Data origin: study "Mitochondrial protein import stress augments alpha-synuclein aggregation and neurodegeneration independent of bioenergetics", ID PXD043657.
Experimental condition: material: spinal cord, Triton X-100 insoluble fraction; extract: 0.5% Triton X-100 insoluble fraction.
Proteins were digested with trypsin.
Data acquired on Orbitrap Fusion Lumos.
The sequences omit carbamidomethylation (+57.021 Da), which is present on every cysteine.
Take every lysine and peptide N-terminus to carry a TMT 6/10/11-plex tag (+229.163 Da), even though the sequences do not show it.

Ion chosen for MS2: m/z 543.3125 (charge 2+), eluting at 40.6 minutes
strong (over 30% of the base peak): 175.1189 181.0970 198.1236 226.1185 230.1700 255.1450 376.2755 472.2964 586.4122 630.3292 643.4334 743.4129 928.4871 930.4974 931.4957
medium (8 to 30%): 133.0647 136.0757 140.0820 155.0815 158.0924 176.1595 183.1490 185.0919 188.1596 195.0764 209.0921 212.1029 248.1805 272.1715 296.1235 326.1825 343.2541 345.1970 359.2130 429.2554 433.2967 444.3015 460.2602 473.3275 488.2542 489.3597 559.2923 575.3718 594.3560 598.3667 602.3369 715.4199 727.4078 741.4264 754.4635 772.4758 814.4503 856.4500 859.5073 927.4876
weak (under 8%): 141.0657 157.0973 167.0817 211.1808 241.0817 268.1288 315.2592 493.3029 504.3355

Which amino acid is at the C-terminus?
Arginine, written R.

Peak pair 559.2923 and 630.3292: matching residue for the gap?
The separation is 71.0369, consistent with alanine (A) at residue mass 71.0371.

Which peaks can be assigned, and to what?
175.1189 (y1 +R) | 272.1715 (y2 +P) | 598.3667 (y6) | 727.4078 (y7 +E) | 359.2130 (b1 +E) | 488.2542 (b2 +E) | 559.2923 (b3 +A) | 630.3292 (b4 +A) | 743.4129 (b5 +L) | 814.4503 (b6 +A) | 158.0924 (y1-NH3) | 255.1450 (y2-NH3) | 326.1825 (y3-NH3) | 460.2602 (a2) | 602.3369 (a4) | 715.4199 (a5) | 230.1700 (whole tag)

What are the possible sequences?
EEAALAPR
Probability: 99%

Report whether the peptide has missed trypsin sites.
None present.

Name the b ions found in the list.
b1, b2, b3, b4, b5 and b6.

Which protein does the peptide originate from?
Glutamate receptor ionotropic, NMDA 2B (Grin2b, Q01097), residues 1313 to 1320.

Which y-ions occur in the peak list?
y1, y2, y6 and y7.